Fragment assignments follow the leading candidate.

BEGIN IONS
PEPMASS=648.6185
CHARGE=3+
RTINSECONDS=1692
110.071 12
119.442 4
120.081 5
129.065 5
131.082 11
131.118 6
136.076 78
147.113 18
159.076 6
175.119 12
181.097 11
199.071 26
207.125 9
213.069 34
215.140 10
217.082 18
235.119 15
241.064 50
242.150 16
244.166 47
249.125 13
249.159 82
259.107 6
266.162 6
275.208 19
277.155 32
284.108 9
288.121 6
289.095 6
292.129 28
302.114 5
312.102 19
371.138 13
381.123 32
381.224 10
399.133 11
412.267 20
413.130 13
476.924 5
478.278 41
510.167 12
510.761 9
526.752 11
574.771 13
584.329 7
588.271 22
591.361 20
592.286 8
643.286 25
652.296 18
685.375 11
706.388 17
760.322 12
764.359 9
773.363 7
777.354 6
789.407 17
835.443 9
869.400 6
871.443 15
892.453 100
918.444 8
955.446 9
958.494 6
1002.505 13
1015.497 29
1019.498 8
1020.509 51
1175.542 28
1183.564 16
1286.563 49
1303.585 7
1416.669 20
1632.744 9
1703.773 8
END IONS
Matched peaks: y1 = 147.11, y2 = 275.21, y3 = 412.27, y5 = 685.38, y7 = 871.44, y9 = 1015.50, y10 = 1175.54, y10^2+ = 588.27, y11 = 1303.59, y11^2+ = 652.30, y12 = 1416.67, y13^2+ = 773.36, y14 = 1632.74, y15 = 1703.77, b2 = 241.06, b3 = 312.10, b4 = 399.13, y11-17 = 1286.56, y11-18^2+ = 643.29, y13-18^2+ = 764.36, b4-18 = 381.12, b5-18 = 510.17, a2 = 213.07, a3 = 284.11, a4 = 371.14, internal ASE = 288.12, immonium H = 110.07
Likeliest peptide: C(pyrocam)PASEIQC(cam)GSGEC(cam)IHKK (75%); else other (25%)

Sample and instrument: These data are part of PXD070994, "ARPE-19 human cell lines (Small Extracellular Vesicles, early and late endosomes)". Taxon: Homo sapiens. Experimental condition: strain: ARPE-19; material: late endosomes; genotype: wild type. The protease used was trypsin. Acquisition was done on Q Exactive HF.